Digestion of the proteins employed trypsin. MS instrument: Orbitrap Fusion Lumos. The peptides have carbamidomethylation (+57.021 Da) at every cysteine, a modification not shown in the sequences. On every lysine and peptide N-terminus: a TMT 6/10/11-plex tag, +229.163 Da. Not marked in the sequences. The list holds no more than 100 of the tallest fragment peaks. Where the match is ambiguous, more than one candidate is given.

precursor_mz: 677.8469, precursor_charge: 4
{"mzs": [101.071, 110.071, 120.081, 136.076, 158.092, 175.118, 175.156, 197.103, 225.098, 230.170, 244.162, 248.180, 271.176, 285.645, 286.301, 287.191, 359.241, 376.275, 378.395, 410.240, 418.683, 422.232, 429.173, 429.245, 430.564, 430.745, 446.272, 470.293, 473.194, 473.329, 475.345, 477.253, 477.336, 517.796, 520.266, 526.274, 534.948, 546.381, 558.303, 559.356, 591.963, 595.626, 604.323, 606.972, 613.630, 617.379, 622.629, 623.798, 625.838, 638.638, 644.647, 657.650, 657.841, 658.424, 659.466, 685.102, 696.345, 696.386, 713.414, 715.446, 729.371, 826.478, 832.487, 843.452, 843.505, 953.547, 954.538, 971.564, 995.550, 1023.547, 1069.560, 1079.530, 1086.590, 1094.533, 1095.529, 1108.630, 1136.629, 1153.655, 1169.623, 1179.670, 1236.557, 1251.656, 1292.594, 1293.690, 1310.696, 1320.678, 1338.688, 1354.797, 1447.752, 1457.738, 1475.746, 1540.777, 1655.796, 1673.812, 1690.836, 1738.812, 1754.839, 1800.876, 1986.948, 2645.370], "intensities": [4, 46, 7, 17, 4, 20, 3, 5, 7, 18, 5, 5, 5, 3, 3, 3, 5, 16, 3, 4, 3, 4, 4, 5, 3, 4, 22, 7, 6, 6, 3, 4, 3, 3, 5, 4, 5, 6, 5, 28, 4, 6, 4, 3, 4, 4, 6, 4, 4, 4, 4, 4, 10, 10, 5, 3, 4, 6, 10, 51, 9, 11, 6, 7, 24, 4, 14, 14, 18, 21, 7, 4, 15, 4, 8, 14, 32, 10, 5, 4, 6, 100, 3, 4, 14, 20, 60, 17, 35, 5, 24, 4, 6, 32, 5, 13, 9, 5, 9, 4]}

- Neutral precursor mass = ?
  From (m/z − 1.00728) × 4 we get 2707.358 Da.

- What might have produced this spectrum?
  TRPEFYLN(deam)SHM(ox)DQQGVISAIR
Match probability: 95%

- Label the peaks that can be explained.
  101.071 -> imm. Q | 110.071 -> imm. H | 120.081 -> imm. F | 136.076 -> imm. Y | 158.092 -> y1-NH3 | 175.118 -> y1 | 197.103 -> internal SH-CO | 225.098 -> internal SH | 230.170 -> intact tag | 244.162 -> b2²⁺ | 271.176 -> y2-NH3 | 359.241 -> y3 | 422.232 -> b5-NH3²⁺ | 429.173 -> internal DQQG | 429.245 -> y4-NH3 | 430.745 -> b5²⁺ | 446.272 -> y4 | 470.293 -> b2-NH3 | 559.356 -> y5 | 622.629 -> b13³⁺ | 658.424 -> y6 | 696.386 -> b4-NH3 | 713.414 -> b4 | 715.446 -> y7 | 826.478 -> y8-NH3 | 843.452 -> b5-NH3 | 843.505 -> y8 | 953.547 -> y9-H2O | 954.538 -> y9-NH3 | 971.564 -> y9 | 995.550 -> a6 | 1023.547 -> b6 | 1069.560 -> y10-NH3 | 1086.590 -> y10 | 1108.630 -> a7 | 1136.629 -> b7 | 1169.623 -> y11-CH4SO | 1251.656 -> b8 | 1310.696 -> a9 | 1320.678 -> b9-H2O | 1338.688 -> b9 | 1447.752 -> a10 | 1475.746 -> b10 | 1673.812 -> b12-CH4SO | 1986.948 -> b15-CH4SO

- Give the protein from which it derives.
  Collagen alpha-3(VI) chain (Col6a3, E9PWQ3), residues 1073 to 1093.

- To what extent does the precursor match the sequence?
  From the calculated m/z, 677.8470, an error of -0.2 ppm follows.

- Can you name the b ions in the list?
  b2, b4, b5, b6, b7, b8, b9, b10 and b13.

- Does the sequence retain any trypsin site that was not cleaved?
  Zero missed sites.